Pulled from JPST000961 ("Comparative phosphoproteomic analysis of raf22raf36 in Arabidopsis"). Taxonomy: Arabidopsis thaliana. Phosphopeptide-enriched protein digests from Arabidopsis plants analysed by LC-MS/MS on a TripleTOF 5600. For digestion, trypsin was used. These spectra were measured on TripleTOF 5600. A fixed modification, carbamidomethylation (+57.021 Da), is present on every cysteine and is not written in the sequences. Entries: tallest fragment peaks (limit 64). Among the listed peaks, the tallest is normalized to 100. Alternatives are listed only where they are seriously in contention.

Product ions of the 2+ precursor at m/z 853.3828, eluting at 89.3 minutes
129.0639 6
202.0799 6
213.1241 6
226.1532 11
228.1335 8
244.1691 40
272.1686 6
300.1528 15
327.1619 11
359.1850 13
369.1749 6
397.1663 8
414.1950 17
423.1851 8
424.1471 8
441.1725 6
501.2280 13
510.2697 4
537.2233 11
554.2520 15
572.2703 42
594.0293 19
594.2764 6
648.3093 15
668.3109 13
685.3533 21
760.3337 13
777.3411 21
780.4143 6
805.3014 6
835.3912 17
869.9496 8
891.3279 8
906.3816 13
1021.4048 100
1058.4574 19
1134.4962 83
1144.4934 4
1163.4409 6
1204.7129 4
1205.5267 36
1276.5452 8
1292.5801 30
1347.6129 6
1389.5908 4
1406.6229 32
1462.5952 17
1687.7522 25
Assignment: DALNSAIDEEMSADPK
Chance of being right: 0.99
Bond coverage: 10 of 15
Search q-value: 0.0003
Observed mass: 1704.751 Da
Peak identities: 202.0799 [NS internal], 226.1532 [y2-H2O+], 228.1335 [LN internal], 244.1691 [y2+], 300.1528 [b3+], 397.1663 [b4-NH3+], 414.1950 [b4+], 501.2280 [b5+], 554.2520 [b6-H2O+], 572.2703 [b6+], 594.2764 [y11-H2O++], 648.3093 [y6+], 685.3533 [b7+], 777.3411 [y7+], 906.3816 [y8+], 1021.4048 [y9+], 1058.4574 [b10+], 1134.4962 [y10+], 1205.5267 [y11+], 1276.5452 [b12+], 1292.5801 [y12+], 1389.5908 [y13-NH3+], 1406.6229 [y13+], 1462.5952 [b14+]